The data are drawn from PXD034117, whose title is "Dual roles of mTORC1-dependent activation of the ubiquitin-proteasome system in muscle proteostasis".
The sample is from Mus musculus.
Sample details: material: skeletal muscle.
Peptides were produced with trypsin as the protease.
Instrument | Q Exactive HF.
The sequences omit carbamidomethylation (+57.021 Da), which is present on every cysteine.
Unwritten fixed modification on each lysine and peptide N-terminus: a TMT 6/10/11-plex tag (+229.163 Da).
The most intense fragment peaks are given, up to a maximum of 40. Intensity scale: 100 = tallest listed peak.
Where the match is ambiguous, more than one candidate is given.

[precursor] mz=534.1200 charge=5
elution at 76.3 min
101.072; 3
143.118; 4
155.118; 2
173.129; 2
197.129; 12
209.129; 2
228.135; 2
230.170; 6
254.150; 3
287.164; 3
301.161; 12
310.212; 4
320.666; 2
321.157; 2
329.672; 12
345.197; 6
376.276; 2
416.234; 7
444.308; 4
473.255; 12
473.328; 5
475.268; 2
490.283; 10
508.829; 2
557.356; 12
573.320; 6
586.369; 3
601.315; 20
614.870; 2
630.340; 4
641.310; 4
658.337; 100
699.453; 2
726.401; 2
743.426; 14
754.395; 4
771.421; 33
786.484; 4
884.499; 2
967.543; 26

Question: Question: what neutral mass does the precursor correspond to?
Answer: Computed: 2665.564 Da. Method: (m/z − 1.00728) × 5.

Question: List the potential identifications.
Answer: DAGQGLLTVQILDPEGKPK (99%)

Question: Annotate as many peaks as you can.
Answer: 101.072 imm. Q | 228.135 int(VQ) | 230.170 tag ion | 345.197 b1 | 376.276 y1 | 416.234 b2 | 444.308 y4²⁺ | 473.255 b3 | 473.328 y2 | 508.829 y5²⁺ | 557.356 y6²⁺ | 573.320 a4 | 601.315 b4 | 614.870 y7²⁺ | 630.340 a5 | 641.310 b5-NH3 | 658.337 b5 | 743.426 a6 | 754.395 b6-NH3 | 771.421 b6 | 884.499 b7 | 967.543 b8-H2O

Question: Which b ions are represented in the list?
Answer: b1, b2, b3, b4, b5, b6 and b7.

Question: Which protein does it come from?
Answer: Filamin-C (Flnc, Q8VHX6), residues 1569 to 1587.